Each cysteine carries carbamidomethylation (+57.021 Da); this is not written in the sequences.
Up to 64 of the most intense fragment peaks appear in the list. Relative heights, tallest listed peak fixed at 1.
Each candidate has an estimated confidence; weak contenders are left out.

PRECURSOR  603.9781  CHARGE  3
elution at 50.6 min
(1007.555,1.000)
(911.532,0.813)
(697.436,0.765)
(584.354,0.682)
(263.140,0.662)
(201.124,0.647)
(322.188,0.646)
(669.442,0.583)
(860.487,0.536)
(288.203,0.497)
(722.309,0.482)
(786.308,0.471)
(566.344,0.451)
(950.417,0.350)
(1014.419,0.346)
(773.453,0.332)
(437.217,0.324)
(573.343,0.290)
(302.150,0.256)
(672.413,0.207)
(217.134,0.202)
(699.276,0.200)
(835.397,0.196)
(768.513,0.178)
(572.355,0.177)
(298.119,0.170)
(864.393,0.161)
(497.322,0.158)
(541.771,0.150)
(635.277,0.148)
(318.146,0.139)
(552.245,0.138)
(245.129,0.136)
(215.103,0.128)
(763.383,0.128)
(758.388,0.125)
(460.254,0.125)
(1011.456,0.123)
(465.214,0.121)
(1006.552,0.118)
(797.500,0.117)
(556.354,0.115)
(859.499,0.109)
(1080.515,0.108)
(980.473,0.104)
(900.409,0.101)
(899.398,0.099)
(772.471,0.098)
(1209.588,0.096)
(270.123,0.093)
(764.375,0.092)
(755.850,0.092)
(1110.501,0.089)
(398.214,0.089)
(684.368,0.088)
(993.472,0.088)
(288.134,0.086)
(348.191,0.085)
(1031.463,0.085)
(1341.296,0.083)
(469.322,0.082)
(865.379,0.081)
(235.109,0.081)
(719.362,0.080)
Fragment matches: 322.188 y2+, 437.217 y3+, 469.322 a5+, 497.322 b5+, 552.245 y4+, 556.354 a6+, 566.344 b6-H2O+, 584.354 b6+, 635.277 y5-CH4SO+, 669.442 a7+, 697.436 b7+, 699.276 y5+, 722.309 y6-CH4SO+, 786.308 y6+, 835.397 y7-CH4SO+, 899.398 y7+, 900.409 y7+ iso1, 911.532 b9+, 950.417 y8-CH4SO+, 1014.419 y8+
Call: RLGGISIVDLSM(ox)DDFR (0.99)
Chemical formula: C77H128N22O26S; Explained intensity: 46%; Cleavages seen: 10 of 15; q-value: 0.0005; Residues whose order the peaks leave open: R1-I5, F15-R16

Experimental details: The sample was obtained from Galleria mellonella. Experimental condition: material: saliva; time: larva; medium: beeswax. The peptides result from digestion with trypsin. Tandem mass spectra were obtained on Q Exactive HF.